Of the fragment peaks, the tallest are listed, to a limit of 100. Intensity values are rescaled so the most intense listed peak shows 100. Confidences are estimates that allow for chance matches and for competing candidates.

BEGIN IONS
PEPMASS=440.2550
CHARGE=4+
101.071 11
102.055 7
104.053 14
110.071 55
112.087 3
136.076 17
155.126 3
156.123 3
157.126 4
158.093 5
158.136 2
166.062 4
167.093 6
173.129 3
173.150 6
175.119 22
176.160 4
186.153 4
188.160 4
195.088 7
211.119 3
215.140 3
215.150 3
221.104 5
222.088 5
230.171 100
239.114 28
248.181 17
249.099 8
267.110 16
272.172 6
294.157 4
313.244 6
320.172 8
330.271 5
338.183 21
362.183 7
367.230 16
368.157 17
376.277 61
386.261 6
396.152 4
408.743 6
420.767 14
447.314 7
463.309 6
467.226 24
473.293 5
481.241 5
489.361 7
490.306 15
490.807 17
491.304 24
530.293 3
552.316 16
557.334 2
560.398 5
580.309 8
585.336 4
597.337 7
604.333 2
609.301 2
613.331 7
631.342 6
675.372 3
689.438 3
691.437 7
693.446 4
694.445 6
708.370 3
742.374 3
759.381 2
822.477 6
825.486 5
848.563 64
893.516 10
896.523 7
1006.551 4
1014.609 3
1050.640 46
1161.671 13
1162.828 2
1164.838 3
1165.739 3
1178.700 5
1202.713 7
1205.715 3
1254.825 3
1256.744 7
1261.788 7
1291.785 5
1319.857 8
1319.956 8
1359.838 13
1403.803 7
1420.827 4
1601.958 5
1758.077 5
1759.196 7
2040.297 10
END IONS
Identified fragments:
101.07 immonium Q
102.06 immonium E
104.05 immonium M
110.07 immonium H
173.13 a2
230.17 tag ion
320.17 b3-H2O
338.18 b3
368.16 int THE
376.28 y1
467.23 b4
473.29 y2-H2O
481.24 int THEL
490.31 y4++
490.81 y4++ M+1
491.30 y2
552.32 a5
580.31 b5
604.33 int MK[TMT6plex]D
675.37 int AMK[TMT6plex]D
708.37 b6
848.56 y3
1050.64 y5
1161.67 y6-NH3
1178.70 y6
1291.79 y7
1403.80 y8-NH3
1420.83 y8
Putative peptide: VTHELQAMK[TMT6plex]DK[TMT6plex]
Est. probability: 99%
Modified residues: a TMT 6/10/11-plex tag on K9 and a TMT 6/10/11-plex tag on K11
Chemical formula: C71[13C]8H134N18[15N]2O22S
Calculated monoisotopic mass: 1756.9911 Da
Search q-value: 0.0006
Protein match: 26S proteasome regulatory subunit 6A (PSMC3, P17980)
Protein positions: 62-72
Protein's organism: Homo sapiens
Observed mass: 1756.991 Da
Order not shown by the fragments: V1-H3

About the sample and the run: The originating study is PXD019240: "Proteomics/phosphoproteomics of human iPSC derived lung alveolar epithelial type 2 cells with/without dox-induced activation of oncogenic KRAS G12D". Sample organism: Homo sapiens. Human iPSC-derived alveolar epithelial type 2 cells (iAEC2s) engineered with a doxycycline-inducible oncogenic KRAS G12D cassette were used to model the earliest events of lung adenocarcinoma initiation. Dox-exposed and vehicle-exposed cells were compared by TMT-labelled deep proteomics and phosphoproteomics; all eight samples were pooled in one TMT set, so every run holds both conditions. Sample details: strain: iPSC line with NKX2-1 GFP and SFTPC tdTomato reporters; material: iPSC-derived alveolar epithelial type 2 cells; genotype: doxycycline-inducible KRAS G12D in AAVS1; extract: whole proteome; tmt mix: doxycycline vs vehicle. Enzymatic digestion was performed using trypsin. The instrument in this experiment was Q Exactive HF-X. Fragment m/z values are singly charged equivalents where a charge could be assigned, and as recorded otherwise.